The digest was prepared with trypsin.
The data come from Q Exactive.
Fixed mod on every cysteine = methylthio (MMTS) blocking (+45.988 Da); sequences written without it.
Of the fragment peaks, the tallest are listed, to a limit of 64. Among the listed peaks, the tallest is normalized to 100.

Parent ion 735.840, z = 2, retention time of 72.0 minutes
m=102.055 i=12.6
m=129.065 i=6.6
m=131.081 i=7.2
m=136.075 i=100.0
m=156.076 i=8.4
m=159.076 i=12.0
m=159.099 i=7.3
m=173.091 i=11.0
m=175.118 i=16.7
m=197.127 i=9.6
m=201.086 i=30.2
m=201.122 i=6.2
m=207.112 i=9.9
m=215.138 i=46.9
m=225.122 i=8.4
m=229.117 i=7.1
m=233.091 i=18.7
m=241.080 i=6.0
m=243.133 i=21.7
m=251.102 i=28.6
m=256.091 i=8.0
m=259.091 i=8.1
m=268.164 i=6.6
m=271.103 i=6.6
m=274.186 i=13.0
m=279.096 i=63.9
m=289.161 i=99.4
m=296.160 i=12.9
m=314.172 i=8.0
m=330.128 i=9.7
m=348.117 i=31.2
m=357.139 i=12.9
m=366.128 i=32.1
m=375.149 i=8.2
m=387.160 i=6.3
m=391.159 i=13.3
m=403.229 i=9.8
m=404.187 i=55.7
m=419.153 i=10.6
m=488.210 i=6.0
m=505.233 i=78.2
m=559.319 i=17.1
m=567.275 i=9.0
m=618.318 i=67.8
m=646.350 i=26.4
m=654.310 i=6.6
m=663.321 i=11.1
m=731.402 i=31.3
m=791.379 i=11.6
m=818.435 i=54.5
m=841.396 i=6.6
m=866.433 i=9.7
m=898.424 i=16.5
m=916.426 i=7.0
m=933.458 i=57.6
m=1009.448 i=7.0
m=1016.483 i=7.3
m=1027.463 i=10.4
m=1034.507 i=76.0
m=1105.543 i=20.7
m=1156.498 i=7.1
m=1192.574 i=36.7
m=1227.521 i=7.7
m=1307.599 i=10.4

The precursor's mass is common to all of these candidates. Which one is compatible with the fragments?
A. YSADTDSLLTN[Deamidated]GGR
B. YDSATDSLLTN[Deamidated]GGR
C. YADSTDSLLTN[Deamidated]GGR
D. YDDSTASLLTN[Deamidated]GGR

B

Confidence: confident
Fragment matches: 131.081 internal SA-CO, 136.075 imm Y, 159.076 internal SA, 173.091 internal AT, 175.118 y1, 197.127 internal LT-H2O, 201.122 internal SL, 215.138 internal LT, 251.102 a2, 279.096 b2, 289.161 y3, 348.117 b3-H2O, 366.128 b3, 375.149 internal DSAT, 387.160 y4-NH3, 404.187 y4, 419.153 b4-H2O, 488.210 y5-NH3, 505.233 y5, 618.318 y6, 654.310 y13^2+, 731.402 y7, 818.435 y8, 916.426 y9-NH3, 933.458 y9, 1034.507 y10, 1105.543 y11, 1192.574 y12, 1307.599 y13